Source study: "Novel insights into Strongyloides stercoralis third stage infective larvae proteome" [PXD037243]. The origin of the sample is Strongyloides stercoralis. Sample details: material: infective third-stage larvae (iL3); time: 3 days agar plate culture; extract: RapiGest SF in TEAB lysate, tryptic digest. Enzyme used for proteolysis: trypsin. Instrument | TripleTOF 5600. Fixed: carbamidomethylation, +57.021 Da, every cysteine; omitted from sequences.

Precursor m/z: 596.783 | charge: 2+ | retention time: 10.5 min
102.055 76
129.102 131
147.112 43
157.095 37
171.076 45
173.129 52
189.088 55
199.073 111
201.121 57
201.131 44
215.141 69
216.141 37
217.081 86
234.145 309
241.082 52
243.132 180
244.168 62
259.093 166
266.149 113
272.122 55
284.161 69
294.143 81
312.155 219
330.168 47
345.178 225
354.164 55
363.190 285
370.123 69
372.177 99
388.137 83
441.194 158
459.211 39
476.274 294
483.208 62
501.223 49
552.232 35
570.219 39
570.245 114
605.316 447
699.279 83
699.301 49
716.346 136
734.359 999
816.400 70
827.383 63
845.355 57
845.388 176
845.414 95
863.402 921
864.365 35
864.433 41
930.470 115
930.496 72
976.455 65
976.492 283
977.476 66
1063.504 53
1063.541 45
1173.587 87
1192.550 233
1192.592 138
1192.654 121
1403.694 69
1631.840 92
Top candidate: ESLEEEIESK
Reliability: secure
Mods: none | Formula: C49H81N11O23 | Intensity explained: 67% | Bonds covered: 8 of 9 | Observed mass: 1191.551 Da | Stretches of unproven order: E1-S2
Labelled peaks:
y6: 734.359
y7: 863.402
y5: 605.316
y2: 234.145
y4: 476.274
y3: 363.190
y8: 976.492
y3-H2O: 345.178
b3-H2O: 312.155
y7-H2O: 845.388
int(EE): 259.093
y6-H2O: 716.346
y1-H2O: 129.102
b5-H2O: 570.245
b2-H2O: 199.073
int(LEE): 372.177
b2: 217.081
b6-H2O: 699.279
int(EEE): 388.137
a1: 102.055
int(EEE-H2O): 370.123
a2: 189.088
int(LEE-H2O): 354.164
int(EE-H2O): 241.082
int(LEEE): 501.223
b3: 330.168
y1: 147.112
b4: 459.211